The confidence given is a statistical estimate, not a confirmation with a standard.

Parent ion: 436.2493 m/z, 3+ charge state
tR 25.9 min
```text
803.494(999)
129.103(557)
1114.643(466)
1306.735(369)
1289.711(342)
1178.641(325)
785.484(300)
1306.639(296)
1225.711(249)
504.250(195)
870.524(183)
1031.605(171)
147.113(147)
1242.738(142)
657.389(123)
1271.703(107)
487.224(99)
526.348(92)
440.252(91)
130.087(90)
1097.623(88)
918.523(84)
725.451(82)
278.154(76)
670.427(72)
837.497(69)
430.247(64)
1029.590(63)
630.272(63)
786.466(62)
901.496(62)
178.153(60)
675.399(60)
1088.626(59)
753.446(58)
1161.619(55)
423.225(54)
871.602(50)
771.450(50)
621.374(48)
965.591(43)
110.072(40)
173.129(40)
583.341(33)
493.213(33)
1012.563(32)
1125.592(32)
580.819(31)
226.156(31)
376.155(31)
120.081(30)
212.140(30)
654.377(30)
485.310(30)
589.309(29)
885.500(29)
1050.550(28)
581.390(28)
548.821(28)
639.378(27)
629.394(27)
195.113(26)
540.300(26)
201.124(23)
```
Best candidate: KM[Oxidation]LDQRIKMK, 0.99
PTMs: oxidation on M2
Monoisotopic mass: 1305.7261 Da
Bonds covered: 7 of 9
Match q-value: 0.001
Protein's organism: Homo sapiens
Measured neutral mass: 1305.726 Da
Order not fixed by the main ion series: Q5-I7
Peak labels: 129.10 y1-H2O, 130.09 y1-NH3, 147.11 y1, 195.11 b3^2, 212.14 b2-CH4SO, 278.15 y2, 376.16 internal M[Oxidation]LD, 430.25 precursor-H2O^3, 440.25 b4-CH4SO, 487.22 b4-NH3, 504.25 b4, 526.35 internal QRIK, 580.82 b9^2, 786.47 y6-NH3, 803.49 y6, 837.50 b7-CH4SO, 901.50 b7, 918.52 y7, 965.59 b8-CH4SO, 1012.56 b8-NH3, 1029.59 b8, 1031.61 y8, 1114.64 y9-CH4SO, 1161.62 y9-NH3, 1178.64 y9, 1306.74 precursor

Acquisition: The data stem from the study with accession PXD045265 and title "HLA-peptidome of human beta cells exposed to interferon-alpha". The biological source of the sample is Homo sapiens. The sample: strain: ECN90 beta-cell line; material: pancreatic beta cells; treatment: interferon-alpha; fraction: odd HPLC fractions pool. Note that the peptides were measured with no protease digestion. Instrument | Q Exactive HF.